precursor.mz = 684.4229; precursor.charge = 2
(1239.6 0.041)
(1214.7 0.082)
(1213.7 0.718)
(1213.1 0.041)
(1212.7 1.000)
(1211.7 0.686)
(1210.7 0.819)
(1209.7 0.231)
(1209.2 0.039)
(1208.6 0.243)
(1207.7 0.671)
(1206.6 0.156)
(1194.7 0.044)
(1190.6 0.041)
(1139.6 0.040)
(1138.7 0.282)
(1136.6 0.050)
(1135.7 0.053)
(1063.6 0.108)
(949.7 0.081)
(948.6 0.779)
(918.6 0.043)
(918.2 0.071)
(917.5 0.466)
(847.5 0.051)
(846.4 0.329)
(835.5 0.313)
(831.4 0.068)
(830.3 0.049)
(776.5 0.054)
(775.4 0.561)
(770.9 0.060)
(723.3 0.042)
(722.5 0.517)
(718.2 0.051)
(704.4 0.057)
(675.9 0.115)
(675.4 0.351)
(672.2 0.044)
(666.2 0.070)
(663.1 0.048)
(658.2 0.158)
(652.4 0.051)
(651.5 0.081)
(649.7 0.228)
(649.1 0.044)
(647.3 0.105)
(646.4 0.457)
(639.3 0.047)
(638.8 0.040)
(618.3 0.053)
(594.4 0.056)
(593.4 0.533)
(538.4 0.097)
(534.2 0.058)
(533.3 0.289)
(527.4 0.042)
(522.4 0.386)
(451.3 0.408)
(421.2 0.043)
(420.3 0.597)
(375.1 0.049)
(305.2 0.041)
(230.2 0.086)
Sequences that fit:
1. [+304.2071]-DLLEAAK[+304.2071], probability 0.50
2. [+304.2071]-DIIEAAK[+304.2071], probability 0.50
Observed mass: 1366.831 Da
Fragment annotation, assuming the first: b1 420.3; b1 M+1 421.2; y1 451.3; y2 522.4; b2 533.3; b2 M+1 534.2; y3 593.4; y3 M+1 594.4; a3 618.3; b3 646.4; b3 M+1 647.3; precursor-H2O(2+) 675.4; y4-H2O 704.4; y4 722.5; y4 M+1 723.3; b4 775.4; b4 M+1 776.5; y5 835.5; b5 846.4; b5 M+1 847.5; b6 917.5; y6 948.6; y6 M+1 949.7

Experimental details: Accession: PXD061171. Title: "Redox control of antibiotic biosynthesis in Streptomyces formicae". The sample was obtained from Streptomyces formicae. Sample conditions: material: whole-cell biomass; medium: SFM agar; time: 5 days growth. Enzyme used for proteolysis: trypsin. Data were collected with CID fragmentation on Orbitrap Eclipse. Fragments were measured at unit resolution, so match them within 0.5 m/z.